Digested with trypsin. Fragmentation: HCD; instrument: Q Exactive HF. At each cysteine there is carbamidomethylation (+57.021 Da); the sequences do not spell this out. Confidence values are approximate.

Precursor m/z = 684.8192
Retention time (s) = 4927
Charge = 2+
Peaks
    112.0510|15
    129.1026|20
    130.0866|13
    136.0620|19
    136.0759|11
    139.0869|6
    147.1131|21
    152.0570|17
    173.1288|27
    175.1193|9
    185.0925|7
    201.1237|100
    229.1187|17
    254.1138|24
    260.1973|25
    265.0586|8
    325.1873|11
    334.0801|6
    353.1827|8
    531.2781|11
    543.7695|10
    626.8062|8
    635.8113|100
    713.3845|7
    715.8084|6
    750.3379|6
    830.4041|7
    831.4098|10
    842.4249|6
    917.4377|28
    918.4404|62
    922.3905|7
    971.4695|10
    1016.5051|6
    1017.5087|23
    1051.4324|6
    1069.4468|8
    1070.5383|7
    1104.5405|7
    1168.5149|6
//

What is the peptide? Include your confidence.
- SLVEELS(+79.97)PASEK - 99%

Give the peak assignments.
129.10 (y1-H2O), 130.09 (y1-NH3), 147.11 (y1), 173.13 (a2), 201.12 (b2), 531.28 (y5), 713.38 (y7-H3PO4), 842.42 (y8-H3PO4), 922.39 (y8-H2O), 971.47 (y9-H3PO4), 1051.43 (y9-H2O), 1069.45 (y9), 1070.54 (y10-H3PO4), 1168.51 (y10)

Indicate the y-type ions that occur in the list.
y1, y5, y9 and y10.